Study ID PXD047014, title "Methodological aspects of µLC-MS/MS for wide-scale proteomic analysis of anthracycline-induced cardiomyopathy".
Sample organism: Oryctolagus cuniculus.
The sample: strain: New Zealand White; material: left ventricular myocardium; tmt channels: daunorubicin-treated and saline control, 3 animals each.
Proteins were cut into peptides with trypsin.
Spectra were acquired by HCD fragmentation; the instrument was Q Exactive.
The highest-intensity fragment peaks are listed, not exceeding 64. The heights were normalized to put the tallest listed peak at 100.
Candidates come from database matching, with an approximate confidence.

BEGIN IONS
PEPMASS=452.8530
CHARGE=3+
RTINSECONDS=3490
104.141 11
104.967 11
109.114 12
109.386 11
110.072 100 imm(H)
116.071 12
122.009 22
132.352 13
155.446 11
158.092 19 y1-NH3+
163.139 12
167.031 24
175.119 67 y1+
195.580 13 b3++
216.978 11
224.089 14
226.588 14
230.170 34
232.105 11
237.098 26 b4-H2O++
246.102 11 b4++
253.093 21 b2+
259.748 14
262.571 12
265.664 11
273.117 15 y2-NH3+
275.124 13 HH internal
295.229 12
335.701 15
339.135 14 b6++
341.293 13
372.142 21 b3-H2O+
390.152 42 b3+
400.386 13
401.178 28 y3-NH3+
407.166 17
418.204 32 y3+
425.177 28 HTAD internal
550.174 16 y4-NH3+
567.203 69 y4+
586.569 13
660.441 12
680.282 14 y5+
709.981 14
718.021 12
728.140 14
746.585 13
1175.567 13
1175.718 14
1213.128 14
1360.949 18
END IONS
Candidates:
1. DHHTADLC(+45.99)QDR [almost certain, 99%]
Chemical formula: C52H81N19O20S2; Precursor mass error: +1.8 ppm; Intensity explained: 54%; Backbone bonds with an ion: 7 of 10; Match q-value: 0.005; Protein's organism: Oryctolagus cuniculus; Observed mass: 1355.537 Da